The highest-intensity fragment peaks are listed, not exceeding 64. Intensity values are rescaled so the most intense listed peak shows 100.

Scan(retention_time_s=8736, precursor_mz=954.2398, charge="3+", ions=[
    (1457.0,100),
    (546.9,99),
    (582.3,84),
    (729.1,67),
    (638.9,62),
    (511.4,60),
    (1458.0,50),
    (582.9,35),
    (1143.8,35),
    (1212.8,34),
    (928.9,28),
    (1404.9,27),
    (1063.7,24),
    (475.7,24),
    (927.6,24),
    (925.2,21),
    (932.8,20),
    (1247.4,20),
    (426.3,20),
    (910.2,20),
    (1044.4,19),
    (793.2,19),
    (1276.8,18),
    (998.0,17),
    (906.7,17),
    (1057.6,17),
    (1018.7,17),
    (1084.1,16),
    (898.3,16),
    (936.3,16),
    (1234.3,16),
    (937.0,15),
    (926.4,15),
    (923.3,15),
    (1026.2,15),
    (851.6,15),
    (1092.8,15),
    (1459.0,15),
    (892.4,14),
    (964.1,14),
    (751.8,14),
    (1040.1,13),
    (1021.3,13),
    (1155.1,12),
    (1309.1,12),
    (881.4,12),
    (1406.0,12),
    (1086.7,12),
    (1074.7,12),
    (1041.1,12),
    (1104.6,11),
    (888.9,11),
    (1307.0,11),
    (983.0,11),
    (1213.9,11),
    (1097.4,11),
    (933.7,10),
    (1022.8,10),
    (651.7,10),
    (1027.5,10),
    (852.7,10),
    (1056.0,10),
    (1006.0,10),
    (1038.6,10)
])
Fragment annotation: b9++ = 511.4; b10++ = 546.9; b4+ = 582.3; b12++ = 638.9; y11++ = 729.1; b14++ = 751.8; y12++ = 793.2; b7+ = 851.6; b7+ M+1 = 852.7; y17++ = 1006.0; b10-H2O+ or y19-H2O++ = 1074.7; y19++ = 1084.1; b20++ = 1086.7; b10+ = 1092.8; y9+ = 1212.8; y9+ M+1 = 1213.9; b23-H2O++ = 1234.3; b12+ = 1276.8; b13+ = 1404.9; b13+ M+1 = 1406.0; y11+ = 1457.0; y11+ M+1 = 1458.0
Ranking:
- (tmt)-TPPGLVGVAAALQPFPALQNISLK(tmt) (confidence 90%)
Chemical formula: C128[13C]8H224N30[15N]2O34; Monoisotopic mass: 2859.6992 Da; Mass error: -0.6 ppm; Matched intensity: 53%; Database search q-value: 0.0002; Taxon: Homo sapiens; Observed mass: 2859.698 Da

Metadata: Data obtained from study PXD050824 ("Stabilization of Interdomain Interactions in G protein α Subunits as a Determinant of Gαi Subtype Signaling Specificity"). Sample species: Homo sapiens. enzyme=trypsin. Instrument: Orbitrap Fusion, CID. Fragment m/z values are accurate only to about 0.5.